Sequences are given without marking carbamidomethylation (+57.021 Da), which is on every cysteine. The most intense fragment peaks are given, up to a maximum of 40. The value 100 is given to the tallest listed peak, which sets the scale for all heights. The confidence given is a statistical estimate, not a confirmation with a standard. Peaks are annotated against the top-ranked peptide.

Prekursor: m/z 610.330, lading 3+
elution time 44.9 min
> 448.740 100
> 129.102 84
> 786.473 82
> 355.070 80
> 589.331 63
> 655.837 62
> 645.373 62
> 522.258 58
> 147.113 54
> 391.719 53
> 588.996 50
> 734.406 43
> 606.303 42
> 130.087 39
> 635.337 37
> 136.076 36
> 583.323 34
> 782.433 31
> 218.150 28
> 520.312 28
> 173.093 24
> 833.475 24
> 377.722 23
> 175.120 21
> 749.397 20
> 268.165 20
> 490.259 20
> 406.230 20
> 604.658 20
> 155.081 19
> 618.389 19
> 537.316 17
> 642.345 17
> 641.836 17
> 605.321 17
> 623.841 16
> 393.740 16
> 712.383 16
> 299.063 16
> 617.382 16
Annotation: y1-H2O 129.102, y1-NH3 130.087, y1 147.113, int(TA-H2O) 155.081, int(TA) 173.093, y2 218.150, int(PAV) 268.165, b6^2 391.719, y8^2 393.740, y4 406.230, b7^2 448.740, b8^2 522.258, precursor-CH4SO^3 588.996, precursor-CH4SO^3 13C 589.331, precursor-NH3^3 604.658, b10^2 606.303, a5 617.382, y6 618.389, b5 645.373, b11^2 655.837, b12^2 712.383, b6 782.433, y8 786.473
Best match: FRDLIHNM[Oxidation]PAVISTAK, 99%
Modifications: oxidation on M8
Chemical formula: C81H133N23O23S
Theoretical neutral mass: 1827.9665 Da
Intensity explained: 68%
Bond coverage: 9 of 15
Protein: Isochorismatase-like domain-containing protein (Esi_0133_0069, D7FJG0)
Order not shown by the fragments: F1-I5, P9-A10, S13-T14

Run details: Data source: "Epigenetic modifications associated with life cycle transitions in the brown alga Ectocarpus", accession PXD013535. The sample comes from Ectocarpus siliculosus. The sample: strain: Ec32; material: histones from isolated nuclei; extract: acid-extracted histones, SDS-PAGE gel band, protease digest. Digestion of the proteins employed trypsin. Spectra from Q Exactive HF-X, fragmentation method HCD.